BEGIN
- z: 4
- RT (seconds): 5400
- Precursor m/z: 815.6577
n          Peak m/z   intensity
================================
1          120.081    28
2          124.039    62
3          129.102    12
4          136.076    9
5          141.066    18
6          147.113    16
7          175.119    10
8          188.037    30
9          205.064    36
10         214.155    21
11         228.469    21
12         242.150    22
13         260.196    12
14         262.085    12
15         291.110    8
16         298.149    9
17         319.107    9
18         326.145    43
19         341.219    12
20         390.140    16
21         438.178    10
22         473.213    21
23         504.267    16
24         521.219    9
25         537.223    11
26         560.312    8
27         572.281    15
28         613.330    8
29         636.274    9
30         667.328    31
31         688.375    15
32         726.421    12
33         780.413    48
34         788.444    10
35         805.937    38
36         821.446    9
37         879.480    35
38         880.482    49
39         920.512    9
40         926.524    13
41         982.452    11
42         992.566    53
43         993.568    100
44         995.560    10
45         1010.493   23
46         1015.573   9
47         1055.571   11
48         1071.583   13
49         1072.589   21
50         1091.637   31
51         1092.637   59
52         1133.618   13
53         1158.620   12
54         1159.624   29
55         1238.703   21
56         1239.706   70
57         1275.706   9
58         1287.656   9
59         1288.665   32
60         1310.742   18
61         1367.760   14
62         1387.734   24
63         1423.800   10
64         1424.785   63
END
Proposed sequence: STVSYISKEHFGTFFECLQESLLDLHTK, probability 60%
Measured neutral mass: 3258.602 Da
Peaks accounted for: 120.08 imm. F; 129.10 y1-H2O; 136.08 imm. Y; 147.11 y1; 613.33 y5; 726.42 y6; 926.52 y8; 982.45 b17^2+; 1055.57 y9
Likely also present: GM[+15.9949]GGAFVLVLYDEIK, charge 2, m/z 814.42; its peaks: 205.06 b2; 260.20 y2; 262.09 b3; 319.11 b4; 504.27 y4; 667.33 y5; 780.41 y6; 879.48 y7; 992.57 y8; 1091.64 y9; 1238.70 y10

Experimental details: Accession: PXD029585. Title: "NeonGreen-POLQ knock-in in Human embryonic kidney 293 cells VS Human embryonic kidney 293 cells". Taxonomy: Homo sapiens. Sample details: strain: HEK-293T; material: nuclear extract; extract: mNeonGreen-Trap immunoprecipitation. enzyme=trypsin. The fragmentation method was HCD, and the measurements were made on Orbitrap Exploris 480.